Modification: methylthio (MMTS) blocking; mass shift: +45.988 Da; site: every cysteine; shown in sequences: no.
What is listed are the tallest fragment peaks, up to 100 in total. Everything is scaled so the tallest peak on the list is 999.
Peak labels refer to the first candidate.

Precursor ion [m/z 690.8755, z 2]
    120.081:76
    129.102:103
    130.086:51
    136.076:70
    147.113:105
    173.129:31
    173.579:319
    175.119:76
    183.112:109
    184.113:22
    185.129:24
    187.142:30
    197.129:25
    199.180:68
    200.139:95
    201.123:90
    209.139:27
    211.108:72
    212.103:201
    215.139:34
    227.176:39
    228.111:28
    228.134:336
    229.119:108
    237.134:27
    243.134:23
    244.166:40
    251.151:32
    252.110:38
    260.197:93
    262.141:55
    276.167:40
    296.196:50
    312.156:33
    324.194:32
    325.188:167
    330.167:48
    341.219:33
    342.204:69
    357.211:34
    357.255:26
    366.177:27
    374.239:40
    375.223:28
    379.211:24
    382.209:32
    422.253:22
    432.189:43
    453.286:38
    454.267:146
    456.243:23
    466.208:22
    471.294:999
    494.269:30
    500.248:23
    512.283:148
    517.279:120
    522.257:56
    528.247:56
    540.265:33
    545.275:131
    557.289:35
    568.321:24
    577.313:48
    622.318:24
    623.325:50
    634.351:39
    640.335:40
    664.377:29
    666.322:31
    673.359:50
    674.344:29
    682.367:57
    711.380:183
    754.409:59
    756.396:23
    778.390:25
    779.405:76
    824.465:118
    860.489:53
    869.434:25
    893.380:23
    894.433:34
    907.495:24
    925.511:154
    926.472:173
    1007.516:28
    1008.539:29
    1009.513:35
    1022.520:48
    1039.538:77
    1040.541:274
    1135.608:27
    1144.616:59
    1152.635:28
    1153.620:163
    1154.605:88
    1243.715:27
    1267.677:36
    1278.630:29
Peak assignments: 129.102 (y1-H2O), 130.086 (y1-NH3), 147.113 (y1), 200.139 (a2), 211.108 (b2-NH3), 228.134 (b2), 262.141 (y2), 312.156 (int. LDT-H2O), 324.194 (b3-NH3), 330.167 (int. LDT), 341.219 (b3), 357.211 (y3-H2O), 366.177 (int. HLD), 375.223 (y3), 379.211 (int. QHL), 456.243 (b4), 494.269 (y4-H2O), 512.283 (y4), 540.265 (b5-NH3), 557.289 (b5), 577.313 (y10(2+)), 623.325 (y5-NH3), 640.335 (y5), 682.367 (prec-NH3(2+)), 711.380 (y6), 824.465 (y7), 907.495 (y8-H2O), 925.511 (y8), 1022.520 (y9-H2O), 1040.541 (y9), 1135.608 (y10-H2O), 1153.620 (y10), 1267.677 (y11)
Peptide call: LNLDTLAQHLDK
ID confidence: 99%
PTMs: none | Share of listed intensity explained: 35% | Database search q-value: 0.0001 | From protein: sn-1-specific diacylglycerol lipase ABHD11 (Abhd11, Q8K4F5) | Protein's organism: Mus musculus | Residues whose order the peaks leave open: none

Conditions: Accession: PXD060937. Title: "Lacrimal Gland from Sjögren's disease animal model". The sample was sourced from Mus musculus. The proteins had been digested by trypsin. Setup: Orbitrap Fusion ETD, HCD.